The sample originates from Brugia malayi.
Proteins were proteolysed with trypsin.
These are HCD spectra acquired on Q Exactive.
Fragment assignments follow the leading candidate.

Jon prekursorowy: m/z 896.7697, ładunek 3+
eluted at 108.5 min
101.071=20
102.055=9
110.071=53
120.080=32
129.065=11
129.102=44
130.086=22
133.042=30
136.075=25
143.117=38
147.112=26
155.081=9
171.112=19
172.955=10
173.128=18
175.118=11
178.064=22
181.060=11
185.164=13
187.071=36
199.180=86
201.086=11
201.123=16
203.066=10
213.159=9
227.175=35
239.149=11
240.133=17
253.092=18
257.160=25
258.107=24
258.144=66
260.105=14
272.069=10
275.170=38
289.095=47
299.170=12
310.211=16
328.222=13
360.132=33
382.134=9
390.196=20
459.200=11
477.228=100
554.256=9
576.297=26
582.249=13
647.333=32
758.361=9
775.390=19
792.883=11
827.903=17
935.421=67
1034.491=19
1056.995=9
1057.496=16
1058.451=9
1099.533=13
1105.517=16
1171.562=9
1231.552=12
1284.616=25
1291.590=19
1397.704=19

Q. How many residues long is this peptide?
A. 25 amino acid residues.

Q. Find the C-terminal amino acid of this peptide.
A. K, lysine.

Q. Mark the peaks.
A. {"147.112": "y1 +K", "275.170": "y2 +Q", "390.196": "y3 +D", "477.228": "y4 +S", "576.297": "y5 +V", "647.333": "y6 +A", "775.390": "y7 +Q", "935.421": "y8 +C(cam)", "1034.491": "y9 +V", "1105.517": "y10 +A", "1291.590": "y12 +GE", "1231.552": "y23++", "227.175": "b2 +II", "328.222": "b3 +T", "1099.533": "b9", "1284.616": "b12 +AGG", "1397.704": "b13 +I", "827.903": "b16++ +GEA", "1056.995": "b20++", "129.102": "y1-H2O", "130.086": "y1-NH3", "257.160": "y2-H2O", "258.144": "y2-NH3", "758.361": "y7-NH3", "310.211": "b3-H2O", "199.180": "a2", "129.065": "internal-AG", "143.117": "internal-GI-CO", "171.112": "internal-GI", "173.128": "internal-TV-CO", "187.071": "internal-GE", "201.086": "internal-EA", "201.123": "internal-TV", "203.066": "internal-SD", "253.092": "internal-DH", "258.107": "internal-GEA", "260.105": "internal-VC(cam)", "289.095": "internal-C(cam)Q", "299.170": "internal-QAV", "360.132": "internal-C(cam)QA", "382.134": "internal-EDH", "459.200": "internal-AVC(cam)Q", "101.071": "imm(Q)", "102.055": "imm(E)", "110.071": "imm(H)", "133.042": "imm(C(cam))", "136.075": "imm(Y)", "1057.496": "b20++ iso1"}

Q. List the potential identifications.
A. IITVEDHYQAGGIGEAVC(cam)QAVSDQK
Certainty: 99%

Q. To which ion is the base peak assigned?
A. The peak at m/z 477.228 is the ion y4, which here means the last 4 residues (SDQK), charge 1+.

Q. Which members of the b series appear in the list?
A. b2, b3, b9, b12, b13, b16 and b20.

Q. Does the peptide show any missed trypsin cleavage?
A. No site was missed.